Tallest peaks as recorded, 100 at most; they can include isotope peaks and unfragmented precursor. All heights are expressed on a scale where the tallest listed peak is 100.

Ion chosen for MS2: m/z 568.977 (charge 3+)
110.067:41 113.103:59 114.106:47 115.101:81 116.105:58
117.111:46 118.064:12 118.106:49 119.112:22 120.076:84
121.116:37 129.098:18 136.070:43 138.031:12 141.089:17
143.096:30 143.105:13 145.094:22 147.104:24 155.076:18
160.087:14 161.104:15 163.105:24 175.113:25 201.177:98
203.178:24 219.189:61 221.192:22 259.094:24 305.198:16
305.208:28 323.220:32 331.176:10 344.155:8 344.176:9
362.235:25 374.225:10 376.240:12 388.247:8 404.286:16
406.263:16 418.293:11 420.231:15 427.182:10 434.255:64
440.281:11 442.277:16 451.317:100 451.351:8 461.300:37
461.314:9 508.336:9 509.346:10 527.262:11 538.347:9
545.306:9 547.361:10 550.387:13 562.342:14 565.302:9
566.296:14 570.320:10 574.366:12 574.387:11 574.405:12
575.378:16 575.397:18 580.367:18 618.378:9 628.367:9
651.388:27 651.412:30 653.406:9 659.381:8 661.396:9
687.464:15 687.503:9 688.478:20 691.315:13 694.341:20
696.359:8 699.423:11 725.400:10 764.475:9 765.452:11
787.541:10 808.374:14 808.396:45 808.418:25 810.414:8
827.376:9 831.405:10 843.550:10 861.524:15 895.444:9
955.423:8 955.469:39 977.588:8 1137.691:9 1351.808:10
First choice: [iTRAQ8plex]-EMENFVAEK[iTRAQ8plex] (confidence 99%)
Molecular formula: C61[13C]14H121N17[15N]2O23S; Calculated monoisotopic mass: 1703.9014 Da; Bonds covered: 7 of 8; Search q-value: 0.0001; Observed mass: 1703.909 Da
Marked peaks:
- 113.103: reporter
- 114.106: reporter
- 115.101: reporter
- 116.105: reporter
- 117.111: reporter
- 118.106: reporter
- 119.112: reporter
- 121.116: reporter
- 406.263: a1
- 434.255: b1
- 451.317: y1
- 562.342: y2-H2O
- 565.302: b2
- 580.367: y2
- 651.388: y3
- 694.341: b3
- 808.374: b4

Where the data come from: The sample is from Arachis hypogaea. Experimental condition: run type: fraction series; material: shell; extract: high-pH reversed-phase peptide fraction; itraq channels: mixed treatment conditions. Digestion of the proteins employed trypsin. These spectra were measured on TripleTOF 5600.